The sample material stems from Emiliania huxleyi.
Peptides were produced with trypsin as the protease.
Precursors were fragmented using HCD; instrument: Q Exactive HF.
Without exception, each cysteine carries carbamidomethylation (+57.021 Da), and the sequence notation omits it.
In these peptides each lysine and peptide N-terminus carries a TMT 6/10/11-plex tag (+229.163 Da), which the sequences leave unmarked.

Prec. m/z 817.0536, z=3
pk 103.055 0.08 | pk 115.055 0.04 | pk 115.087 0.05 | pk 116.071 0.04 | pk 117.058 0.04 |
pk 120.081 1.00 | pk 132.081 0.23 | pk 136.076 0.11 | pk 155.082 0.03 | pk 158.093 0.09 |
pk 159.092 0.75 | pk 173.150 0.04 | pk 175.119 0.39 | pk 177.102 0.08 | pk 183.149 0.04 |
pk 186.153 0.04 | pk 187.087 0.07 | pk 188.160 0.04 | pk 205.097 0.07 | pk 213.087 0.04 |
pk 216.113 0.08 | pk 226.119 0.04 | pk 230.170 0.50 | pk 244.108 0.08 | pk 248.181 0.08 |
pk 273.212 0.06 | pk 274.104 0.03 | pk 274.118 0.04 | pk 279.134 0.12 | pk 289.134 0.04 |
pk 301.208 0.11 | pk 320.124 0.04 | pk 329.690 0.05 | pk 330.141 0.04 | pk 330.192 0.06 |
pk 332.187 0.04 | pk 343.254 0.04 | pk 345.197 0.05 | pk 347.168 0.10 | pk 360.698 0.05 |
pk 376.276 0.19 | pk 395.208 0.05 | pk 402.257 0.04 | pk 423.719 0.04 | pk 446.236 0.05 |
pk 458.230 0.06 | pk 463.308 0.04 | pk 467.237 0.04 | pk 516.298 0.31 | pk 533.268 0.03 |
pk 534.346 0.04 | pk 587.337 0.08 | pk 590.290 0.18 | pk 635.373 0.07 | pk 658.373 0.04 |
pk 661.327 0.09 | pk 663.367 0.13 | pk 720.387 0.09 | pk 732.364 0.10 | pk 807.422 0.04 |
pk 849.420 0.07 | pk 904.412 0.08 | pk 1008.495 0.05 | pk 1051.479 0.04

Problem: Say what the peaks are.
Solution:
175.119 y1+ +R
347.168 y3+ +GD
446.236 y4+ +V
533.268 y5+ +S
590.290 y6+ +G
661.327 y7+ +A
732.364 y8+ +A
904.412 y10+ +GD
1051.479 y11+ +F
301.208 b1+ +A
402.257 b2+ +T
516.298 b3+ +N
663.367 b4+ +F
720.387 b5+ +G
807.422 b6+ +S
1008.495 b9+ +GSG
158.093 y1-NH3+
330.141 y3-NH3+
273.212 a1+
635.373 a4+
177.102 int(FG-CO)
205.097 int(FG)
216.113 int(GW-CO)
244.108 int(GW)
320.124 int(FGD)
120.081 F immonium
159.092 W immonium
230.170 cleaved tag

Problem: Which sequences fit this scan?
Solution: ATNFGSGSGFGWFGDAAGSVGDR
ID confidence: 99%

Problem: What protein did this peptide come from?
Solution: Tim44-like domain-containing protein (EHUX00137_LOCUS10783, A0A6V2NUU0), residues 31 to 53.

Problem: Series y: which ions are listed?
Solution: y1, y3, y4, y5, y6, y7, y8, y10 and y11.

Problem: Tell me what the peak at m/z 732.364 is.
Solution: At m/z 732.364 the ion is y8+, which denotes the last 8 residues (AAGSVGDR), charge 1+.